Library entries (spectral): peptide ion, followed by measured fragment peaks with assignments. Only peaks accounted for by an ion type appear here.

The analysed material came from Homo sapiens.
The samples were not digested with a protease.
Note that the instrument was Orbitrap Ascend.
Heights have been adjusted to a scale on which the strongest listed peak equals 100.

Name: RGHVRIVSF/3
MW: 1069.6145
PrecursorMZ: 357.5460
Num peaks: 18
110.071 9 imm. H
120.081 90 imm. F
166.086 28 y1
176.099 3 b3++
253.119 7 y2
295.169 15 b5-NH3++
351.189 7 b3
352.214 3 y6-NH3++
589.333 4 b5-NH3
606.358 100 b5
691.448 40 a6
719.447 10 b6
720.435 4 y6
790.515 96 a7
818.510 35 b7
877.547 98 a8
887.533 43 b8-H2O
905.544 39 b8
Assignment confidence: very strong

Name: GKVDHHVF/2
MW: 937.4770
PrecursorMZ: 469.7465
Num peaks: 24
110.071 15 imm. H
120.081 9 imm. F
166.087 5 y1
169.097 7 b2-NH3
186.124 36 b2
265.155 8 y2
267.183 6 b3-H2O
269.142 3 b5++
285.192 7 b3
337.673 17 b6++
390.151 9 int. DHH
400.220 6 b4
402.214 11 y3
489.221 15 int. VDHH
509.281 4 a5
537.279 11 b5
539.273 12 y4
646.342 12 a6
654.301 11 y5
674.338 35 b6
745.409 54 a7
753.370 24 y6
773.405 57 b7
938.489 100 prec
Assignment confidence: very strong

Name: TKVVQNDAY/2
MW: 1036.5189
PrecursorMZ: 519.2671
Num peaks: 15
136.076 56 imm. Y
182.081 100 y1
212.139 11 b2-H2O
230.150 26 b2
253.119 11 y2
311.208 10 b3-H2O
329.219 15 b3
393.211 16 b7++
428.287 16 b4
482.187 7 y4
510.755 7 prec-NH3++
556.347 9 b5
785.415 67 b7
839.428 15 b8-NH3
856.453 69 b8
Assignment confidence: very strong